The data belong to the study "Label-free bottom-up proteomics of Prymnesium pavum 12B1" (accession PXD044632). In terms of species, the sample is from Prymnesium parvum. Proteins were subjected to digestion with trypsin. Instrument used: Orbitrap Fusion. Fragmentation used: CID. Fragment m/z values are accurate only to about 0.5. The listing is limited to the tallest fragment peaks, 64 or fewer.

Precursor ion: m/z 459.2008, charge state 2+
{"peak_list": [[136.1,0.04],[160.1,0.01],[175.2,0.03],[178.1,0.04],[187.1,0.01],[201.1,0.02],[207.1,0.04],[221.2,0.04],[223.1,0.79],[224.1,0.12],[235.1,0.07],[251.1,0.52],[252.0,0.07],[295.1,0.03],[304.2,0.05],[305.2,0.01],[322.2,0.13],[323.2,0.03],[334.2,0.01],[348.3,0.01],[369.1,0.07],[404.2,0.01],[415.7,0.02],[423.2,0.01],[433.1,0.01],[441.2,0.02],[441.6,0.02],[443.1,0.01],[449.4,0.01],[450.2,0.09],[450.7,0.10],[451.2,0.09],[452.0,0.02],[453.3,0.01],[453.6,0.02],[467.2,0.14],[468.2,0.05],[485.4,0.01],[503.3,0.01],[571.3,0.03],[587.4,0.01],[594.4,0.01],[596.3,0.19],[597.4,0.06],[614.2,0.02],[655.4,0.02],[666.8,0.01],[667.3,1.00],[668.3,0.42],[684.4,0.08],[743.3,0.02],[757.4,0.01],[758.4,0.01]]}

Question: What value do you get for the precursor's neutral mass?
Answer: 916.387 Da, obtained as 2 × (m/z − 1.00728).

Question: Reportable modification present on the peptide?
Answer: No, there is none to report.

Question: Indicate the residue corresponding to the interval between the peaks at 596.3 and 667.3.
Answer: Gap 71.0: alanine (A), residue mass 71.0.

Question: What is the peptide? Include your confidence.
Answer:
1. SYAEYER	99%

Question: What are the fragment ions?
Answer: 175.2 (y(1)+) | 467.2 (y(3)+) | 596.3 (y(4)+) | 667.3 (y(5)+) | 251.1 (b(2)+) | 322.2 (b(3)+) | 614.2 (b(5)+) | 223.1 (a(2)+) | 136.1 (imm. Y) | 468.2 (y(3)+ isotope) | 597.4 (y(4)+ isotope) | 668.3 (y(5)+ isotope)

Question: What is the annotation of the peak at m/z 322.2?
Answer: The annotation at m/z 322.2 is b(3)+, which stands for the first 3 residues (SYA), charge 1+.

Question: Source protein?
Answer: PBP domain-containing protein (AB1Y20_002553, A0AB34J9D1), residues 389 to 395.

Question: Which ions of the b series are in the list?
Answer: b2, b3 and b5.